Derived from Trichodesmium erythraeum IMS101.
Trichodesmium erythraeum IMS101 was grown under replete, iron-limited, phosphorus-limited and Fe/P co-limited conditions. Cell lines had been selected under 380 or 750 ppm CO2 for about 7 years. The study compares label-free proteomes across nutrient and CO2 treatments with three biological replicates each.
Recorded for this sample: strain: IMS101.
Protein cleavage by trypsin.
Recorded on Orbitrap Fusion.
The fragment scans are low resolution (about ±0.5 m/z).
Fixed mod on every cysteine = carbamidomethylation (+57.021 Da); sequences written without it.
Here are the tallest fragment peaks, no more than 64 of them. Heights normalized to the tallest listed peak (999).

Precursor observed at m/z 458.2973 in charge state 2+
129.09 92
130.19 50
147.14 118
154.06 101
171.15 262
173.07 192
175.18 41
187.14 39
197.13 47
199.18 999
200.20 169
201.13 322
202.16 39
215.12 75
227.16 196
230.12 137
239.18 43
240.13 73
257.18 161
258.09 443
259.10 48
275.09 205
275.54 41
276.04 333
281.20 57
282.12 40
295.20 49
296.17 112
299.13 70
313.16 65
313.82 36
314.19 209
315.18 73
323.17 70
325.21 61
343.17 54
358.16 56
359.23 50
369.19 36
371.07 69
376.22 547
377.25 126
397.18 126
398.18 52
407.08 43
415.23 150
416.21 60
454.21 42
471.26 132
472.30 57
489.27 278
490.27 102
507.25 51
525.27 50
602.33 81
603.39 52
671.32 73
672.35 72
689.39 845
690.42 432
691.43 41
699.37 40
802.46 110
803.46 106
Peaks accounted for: a2 = 199.18, y6 = 689.39, y3 = 376.22, y2-NH3 = 258.09, y6 iso1 = 690.42, y4 = 489.27, b3 = 314.19, y2 = 275.09, b2 = 227.16, y2-H2O = 257.18, y4-H2O = 471.26, y3 iso1 = 377.25, y1 = 147.14, b3-H2O = 296.17, y7 = 802.46, y4 iso1 = 490.27, y1-H2O = 129.09, y5 = 602.33, y6-H2O = 671.32, y3-H2O = 358.16
Candidates:
  IISILTQK (confidence 99%)
Modifications: none; Elemental formula: C42H78N10O12; Theoretical neutral mass: 914.5801 Da; Intensity explained: 59%; Backbone bonds with an ion: 7 of 7; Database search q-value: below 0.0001; Protein match: NmrA-like (Tery_3563, Q10YM7); Residues: 15-22; Taxon: Trichodesmium erythraeum; Order not fixed by the main ion series: none